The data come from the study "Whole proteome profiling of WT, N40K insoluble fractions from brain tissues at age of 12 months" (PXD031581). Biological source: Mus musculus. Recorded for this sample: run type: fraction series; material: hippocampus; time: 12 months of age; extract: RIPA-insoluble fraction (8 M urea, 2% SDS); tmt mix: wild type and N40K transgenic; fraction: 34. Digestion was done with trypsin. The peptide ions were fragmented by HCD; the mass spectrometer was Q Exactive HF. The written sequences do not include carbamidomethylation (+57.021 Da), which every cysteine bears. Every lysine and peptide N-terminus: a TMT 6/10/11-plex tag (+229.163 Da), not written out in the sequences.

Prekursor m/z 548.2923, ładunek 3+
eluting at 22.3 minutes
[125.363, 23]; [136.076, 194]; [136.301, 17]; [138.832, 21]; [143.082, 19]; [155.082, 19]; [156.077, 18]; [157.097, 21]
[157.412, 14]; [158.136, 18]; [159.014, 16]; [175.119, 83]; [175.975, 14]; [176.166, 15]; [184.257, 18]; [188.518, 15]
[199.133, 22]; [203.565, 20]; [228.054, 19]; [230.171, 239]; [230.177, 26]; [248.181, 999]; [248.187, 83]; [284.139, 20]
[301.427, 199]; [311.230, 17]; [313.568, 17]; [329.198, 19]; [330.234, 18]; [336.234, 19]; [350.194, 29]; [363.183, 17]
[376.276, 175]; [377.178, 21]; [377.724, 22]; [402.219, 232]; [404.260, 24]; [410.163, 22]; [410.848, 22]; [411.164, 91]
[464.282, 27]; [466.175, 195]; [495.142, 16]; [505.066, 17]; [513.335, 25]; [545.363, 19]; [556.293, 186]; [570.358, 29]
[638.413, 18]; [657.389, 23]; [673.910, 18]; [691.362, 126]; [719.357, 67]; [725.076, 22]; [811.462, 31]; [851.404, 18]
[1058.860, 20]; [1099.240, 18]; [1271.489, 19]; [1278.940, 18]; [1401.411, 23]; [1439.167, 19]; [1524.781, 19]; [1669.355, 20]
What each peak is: {"376.276": "y1 +K", "513.335": "y2 +H", "570.358": "y3 +G", "657.389": "y4 +S", "329.198": "y4++", "377.724": "y5++ +P", "811.462": "y6 +G", "402.219": "b2 +GD", "556.293": "b4 +PG", "719.357": "b5 +Y", "691.362": "a5", "136.076": "immonium Y", "230.171": "intact tag"}
Top hit: GDPGYP[+15.9949]GPSGHK [good, 90%]
Chemical formula: C67[13C]8H113N17[15N]2O22
Error: +2.1 ppm
Cleavages seen: 9 of 11
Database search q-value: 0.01
Organism: Mus musculus
Order not fixed by the main ion series: G1-D2, P3-G4